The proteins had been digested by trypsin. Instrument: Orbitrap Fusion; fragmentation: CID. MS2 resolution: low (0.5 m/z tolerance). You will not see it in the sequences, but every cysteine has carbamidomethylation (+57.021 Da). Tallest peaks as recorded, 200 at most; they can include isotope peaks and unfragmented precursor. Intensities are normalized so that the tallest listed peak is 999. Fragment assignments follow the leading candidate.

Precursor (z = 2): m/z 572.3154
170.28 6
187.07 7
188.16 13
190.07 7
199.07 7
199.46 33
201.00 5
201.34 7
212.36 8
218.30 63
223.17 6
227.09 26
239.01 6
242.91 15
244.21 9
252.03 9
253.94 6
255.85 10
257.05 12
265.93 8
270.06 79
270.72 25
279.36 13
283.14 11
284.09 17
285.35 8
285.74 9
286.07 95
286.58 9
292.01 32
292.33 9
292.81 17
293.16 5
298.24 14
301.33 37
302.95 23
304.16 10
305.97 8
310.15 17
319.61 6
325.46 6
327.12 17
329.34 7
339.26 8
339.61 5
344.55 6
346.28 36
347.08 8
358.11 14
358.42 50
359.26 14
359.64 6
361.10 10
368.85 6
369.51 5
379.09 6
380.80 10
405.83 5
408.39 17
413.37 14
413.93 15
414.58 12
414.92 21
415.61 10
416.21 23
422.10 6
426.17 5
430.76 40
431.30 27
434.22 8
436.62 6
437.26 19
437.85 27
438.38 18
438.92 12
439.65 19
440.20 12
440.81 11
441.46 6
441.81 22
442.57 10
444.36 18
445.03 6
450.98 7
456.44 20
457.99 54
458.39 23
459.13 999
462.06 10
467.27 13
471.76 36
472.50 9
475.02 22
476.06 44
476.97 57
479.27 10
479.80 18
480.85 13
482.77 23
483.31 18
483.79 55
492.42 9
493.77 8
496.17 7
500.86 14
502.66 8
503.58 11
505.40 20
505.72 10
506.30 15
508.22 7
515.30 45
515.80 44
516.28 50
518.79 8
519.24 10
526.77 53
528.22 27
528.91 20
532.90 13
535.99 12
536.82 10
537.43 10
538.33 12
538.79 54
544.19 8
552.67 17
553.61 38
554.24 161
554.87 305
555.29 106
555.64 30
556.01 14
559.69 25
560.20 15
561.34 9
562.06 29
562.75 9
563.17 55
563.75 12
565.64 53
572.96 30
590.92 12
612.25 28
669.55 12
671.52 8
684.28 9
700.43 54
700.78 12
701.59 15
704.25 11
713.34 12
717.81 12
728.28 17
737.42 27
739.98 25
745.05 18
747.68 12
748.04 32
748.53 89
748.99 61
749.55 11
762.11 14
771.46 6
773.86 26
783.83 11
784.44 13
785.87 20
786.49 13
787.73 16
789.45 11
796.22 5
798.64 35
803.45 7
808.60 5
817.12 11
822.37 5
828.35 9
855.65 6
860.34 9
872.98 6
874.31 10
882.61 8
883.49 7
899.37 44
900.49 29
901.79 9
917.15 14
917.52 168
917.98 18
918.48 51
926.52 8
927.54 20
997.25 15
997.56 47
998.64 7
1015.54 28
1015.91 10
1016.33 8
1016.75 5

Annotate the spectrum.
y2 +AK = 218.30 | y4 +GA = 346.28 | y7 +KPE = 700.43 | y9 +GC = 917.52 | y9++ = 459.13 | b2 +LI = 227.09 | b7 = 798.64 | b10 +GAA = 997.56 | a4 = 416.21 | b5-H2O or y6-H2O = 554.24 | b10 isotope = 998.64

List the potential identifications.
LIGCKPEGAAK
Confidence: firm, 99%